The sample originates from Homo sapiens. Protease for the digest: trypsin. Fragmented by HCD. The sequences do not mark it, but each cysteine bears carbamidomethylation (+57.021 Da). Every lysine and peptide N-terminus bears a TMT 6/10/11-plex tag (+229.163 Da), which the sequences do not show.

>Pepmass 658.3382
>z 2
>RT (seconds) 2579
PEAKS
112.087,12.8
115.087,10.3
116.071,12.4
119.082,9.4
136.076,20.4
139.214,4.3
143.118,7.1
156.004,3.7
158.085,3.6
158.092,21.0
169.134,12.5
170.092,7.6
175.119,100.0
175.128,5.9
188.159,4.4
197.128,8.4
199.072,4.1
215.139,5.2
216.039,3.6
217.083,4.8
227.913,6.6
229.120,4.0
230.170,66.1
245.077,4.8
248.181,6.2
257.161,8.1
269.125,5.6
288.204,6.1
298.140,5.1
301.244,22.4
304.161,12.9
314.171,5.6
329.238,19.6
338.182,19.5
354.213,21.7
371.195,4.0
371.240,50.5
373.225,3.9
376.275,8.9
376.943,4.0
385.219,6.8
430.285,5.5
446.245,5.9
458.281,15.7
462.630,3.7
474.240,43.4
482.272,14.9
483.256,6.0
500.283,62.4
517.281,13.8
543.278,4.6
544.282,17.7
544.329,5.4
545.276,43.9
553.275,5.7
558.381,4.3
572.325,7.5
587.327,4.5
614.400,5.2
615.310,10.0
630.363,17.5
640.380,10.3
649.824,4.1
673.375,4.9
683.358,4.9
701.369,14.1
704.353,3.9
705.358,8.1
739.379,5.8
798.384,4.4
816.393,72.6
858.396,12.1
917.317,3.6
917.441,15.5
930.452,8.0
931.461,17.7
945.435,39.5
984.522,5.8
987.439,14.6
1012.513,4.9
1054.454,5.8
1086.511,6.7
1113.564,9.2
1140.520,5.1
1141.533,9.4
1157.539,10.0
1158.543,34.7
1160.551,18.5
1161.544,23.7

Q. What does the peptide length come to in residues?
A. 9 residues long.

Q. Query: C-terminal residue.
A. Arginine, i.e. R.

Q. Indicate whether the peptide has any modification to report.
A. No modification to report.

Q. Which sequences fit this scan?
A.
* VENEDEPVR (high)

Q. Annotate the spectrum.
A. immonium R-NH3 (112.087) | y1-NH3 (158.092) | internal PV-CO (169.134) | y1 (175.119) | internal PV (197.128) | internal ED-CO (217.083) | whole tag (230.170) | internal ED (245.077) | y2-NH3 (257.161) | a1 (301.244) | b1 (329.238) | y3-NH3 (354.213) | y3 (371.240) | a2 (430.285) | b2 (458.281) | y4-H2O (482.272) | y4-NH3 (483.256) | y4 (500.283) | a3 (544.329) | b3 (572.325) | y5 (615.310) | parent-NH3^2+ (649.824) | a4 (673.375) | b4-H2O (683.358) | b4 (701.369) | b5-H2O (798.384) | b5 (816.393) | y7 (858.396) | a6 (917.441) | b6 (945.435) | y8 (987.439)

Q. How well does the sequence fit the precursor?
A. Calculated m/z 658.3382 implies an error of 0.0 ppm.

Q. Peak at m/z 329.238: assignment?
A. The ion b1 accounts for m/z 329.238: the first residue (V), charge 1+.

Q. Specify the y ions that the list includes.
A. y1, y3, y4, y5, y7 and y8.